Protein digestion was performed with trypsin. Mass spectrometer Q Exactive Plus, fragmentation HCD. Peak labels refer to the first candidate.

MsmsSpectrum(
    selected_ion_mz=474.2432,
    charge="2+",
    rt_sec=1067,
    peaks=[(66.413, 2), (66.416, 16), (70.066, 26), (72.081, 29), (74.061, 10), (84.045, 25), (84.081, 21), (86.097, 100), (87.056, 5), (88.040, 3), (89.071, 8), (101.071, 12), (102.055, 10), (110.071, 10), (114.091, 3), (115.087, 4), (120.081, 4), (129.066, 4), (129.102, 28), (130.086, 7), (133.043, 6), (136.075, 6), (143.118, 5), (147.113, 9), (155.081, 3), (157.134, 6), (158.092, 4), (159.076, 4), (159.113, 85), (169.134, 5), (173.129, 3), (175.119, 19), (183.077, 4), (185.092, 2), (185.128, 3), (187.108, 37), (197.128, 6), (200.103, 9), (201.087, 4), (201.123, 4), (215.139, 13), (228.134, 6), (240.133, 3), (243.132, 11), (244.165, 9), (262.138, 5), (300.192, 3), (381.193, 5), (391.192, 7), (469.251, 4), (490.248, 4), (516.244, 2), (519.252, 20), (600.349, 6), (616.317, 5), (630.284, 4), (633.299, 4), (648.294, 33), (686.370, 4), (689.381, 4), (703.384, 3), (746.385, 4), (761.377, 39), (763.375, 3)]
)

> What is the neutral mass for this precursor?
First m/z − 1.00728, then × 2: 946.472 Da.

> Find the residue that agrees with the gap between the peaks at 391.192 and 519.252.
Subtraction gives 128.060, which matches the residue mass of glutamine (Q) (128.059).

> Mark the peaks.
{"175.12": "y1 +R", "391.19": "y3 +SE", "519.25": "y4 +Q", "648.29": "y5 +E", "761.38": "y6 +I", "381.19": "y6++", "187.11": "b2 +SV", "300.19": "b3 +I", "158.09": "y1-NH3", "630.28": "y5-H2O", "159.11": "a2", "215.14": "internal IE-CO", "243.13": "internal IE", "72.08": "V immonium", "84.05": "E-H2O immonium", "86.10": "L/I immonium", "101.07": "Q immonium", "102.06": "E immonium"}

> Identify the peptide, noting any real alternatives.
SVIEQSER
Reliability: 99%